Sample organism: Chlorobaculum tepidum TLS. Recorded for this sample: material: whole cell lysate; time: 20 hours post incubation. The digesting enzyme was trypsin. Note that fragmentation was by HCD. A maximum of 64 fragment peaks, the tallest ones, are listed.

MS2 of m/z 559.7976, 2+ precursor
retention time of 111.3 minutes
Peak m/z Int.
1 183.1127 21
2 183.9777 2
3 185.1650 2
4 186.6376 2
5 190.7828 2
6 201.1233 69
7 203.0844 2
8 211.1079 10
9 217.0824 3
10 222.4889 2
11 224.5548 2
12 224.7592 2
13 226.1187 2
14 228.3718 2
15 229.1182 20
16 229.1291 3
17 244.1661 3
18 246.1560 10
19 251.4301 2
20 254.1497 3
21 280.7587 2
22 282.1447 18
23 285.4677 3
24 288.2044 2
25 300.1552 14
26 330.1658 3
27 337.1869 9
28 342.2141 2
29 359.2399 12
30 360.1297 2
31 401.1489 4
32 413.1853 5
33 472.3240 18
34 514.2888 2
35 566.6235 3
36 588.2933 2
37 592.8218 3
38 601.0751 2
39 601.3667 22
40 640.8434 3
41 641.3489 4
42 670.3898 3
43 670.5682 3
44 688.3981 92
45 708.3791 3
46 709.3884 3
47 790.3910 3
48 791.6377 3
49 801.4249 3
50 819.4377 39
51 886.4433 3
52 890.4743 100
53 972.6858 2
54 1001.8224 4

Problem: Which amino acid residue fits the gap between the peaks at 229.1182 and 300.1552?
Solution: The gap amounts to 71.0370; the matching residue is alanine (A) at residue mass 71.0371.

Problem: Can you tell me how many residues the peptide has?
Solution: Peptide length = 10 residues.

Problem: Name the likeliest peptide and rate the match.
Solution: EVAMSELLAR
Conf.: 99%

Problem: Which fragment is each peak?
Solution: 201.12 = a2, 203.08 = int AM, 211.11 = b2-H2O, 217.08 = int SE, 229.12 = b2, 229.13 = y2-NH3, 246.16 = y2, 282.14 = b3-H2O, 300.16 = b3, 330.17 = int SEL, 342.21 = y3-NH3, 359.24 = y3, 413.19 = b4-H2O, 472.32 = y4, 601.37 = y5, 670.39 = y6-H2O, 688.40 = y6, 801.42 = y7-H2O, 819.44 = y7, 890.47 = y8

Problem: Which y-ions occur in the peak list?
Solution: y2, y3, y4, y5, y6, y7 and y8.

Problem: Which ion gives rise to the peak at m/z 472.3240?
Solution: What appears at m/z 472.3240 is y4, namely the last 4 residues (LLAR), charge 1+.